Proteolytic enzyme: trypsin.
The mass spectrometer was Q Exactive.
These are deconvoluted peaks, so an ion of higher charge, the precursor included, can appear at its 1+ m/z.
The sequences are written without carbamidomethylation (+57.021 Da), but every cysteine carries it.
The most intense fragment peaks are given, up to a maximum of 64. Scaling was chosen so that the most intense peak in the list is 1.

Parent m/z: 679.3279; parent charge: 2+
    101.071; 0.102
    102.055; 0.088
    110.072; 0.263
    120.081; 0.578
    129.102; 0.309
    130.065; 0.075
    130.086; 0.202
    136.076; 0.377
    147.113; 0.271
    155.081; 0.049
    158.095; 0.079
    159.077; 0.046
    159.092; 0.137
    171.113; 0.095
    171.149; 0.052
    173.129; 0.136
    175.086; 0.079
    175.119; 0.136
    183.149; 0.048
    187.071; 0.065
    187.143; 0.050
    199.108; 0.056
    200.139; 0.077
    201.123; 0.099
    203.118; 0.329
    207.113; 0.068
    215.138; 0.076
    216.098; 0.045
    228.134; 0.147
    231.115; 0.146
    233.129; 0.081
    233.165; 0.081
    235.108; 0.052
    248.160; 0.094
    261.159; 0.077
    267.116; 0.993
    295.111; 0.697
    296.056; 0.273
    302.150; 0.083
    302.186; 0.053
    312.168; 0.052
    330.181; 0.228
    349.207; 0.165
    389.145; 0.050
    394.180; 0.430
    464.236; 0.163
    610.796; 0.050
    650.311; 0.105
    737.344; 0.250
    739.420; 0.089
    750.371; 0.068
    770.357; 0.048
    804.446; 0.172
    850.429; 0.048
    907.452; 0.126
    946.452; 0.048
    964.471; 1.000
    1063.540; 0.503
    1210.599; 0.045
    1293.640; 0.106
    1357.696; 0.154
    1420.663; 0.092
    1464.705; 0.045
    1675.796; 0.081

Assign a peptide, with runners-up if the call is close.
- M(+15.99)FVGGLSWDTTK, high

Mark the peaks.
120.08  F immonium
129.10  y1-H2O
130.09  y1-NH3
147.11  y1
159.09  W immonium
171.11  int. GL
173.13  int. LS-CO
201.12  int. LS
228.13  int. GGL
231.12  b2-CH4SO
248.16  y2
267.12  a2
295.11  b2
330.18  b3-CH4SO
349.21  y3
389.15  int. SWD
394.18  b3
464.24  y4
650.31  y5
737.34  y6
850.43  y7
907.45  y8
946.45  y9-H2O
964.47  y9
1063.54  y10
1210.60  y11

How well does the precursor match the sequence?
The deviation from the calculated m/z of 679.3265 is +2.1 ppm.

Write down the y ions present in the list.
y1, y2, y3, y4, y5, y6, y7, y8, y9, y10 and y11.

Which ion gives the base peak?
mz=964.471; ion=y9; description=the last 9 residues (GGLSWDTTK), charge 1+

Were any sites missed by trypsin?
There are none.